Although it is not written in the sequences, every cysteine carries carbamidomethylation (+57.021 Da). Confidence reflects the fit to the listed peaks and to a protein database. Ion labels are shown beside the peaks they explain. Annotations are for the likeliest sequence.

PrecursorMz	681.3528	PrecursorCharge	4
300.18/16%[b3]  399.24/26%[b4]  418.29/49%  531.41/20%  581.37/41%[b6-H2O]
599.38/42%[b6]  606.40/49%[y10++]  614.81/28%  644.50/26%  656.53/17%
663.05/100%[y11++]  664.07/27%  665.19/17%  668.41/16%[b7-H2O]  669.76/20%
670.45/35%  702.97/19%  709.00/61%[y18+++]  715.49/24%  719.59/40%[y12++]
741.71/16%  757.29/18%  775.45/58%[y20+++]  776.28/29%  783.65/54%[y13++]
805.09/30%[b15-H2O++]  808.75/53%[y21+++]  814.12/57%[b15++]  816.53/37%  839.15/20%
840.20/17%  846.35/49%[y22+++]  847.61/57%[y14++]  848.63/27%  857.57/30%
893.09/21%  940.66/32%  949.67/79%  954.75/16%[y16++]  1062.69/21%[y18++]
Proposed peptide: GELVTVSETLQQILDNHNYPQPVK, probability 0.90
PTMs: none; Bond coverage: 11 of 23

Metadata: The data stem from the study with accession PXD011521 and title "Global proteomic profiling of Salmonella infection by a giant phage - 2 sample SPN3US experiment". The digesting enzyme was trypsin. Data were collected on LTQ Orbitrap Velos. Fragment masses are of low resolution, good to about 0.5 m/z.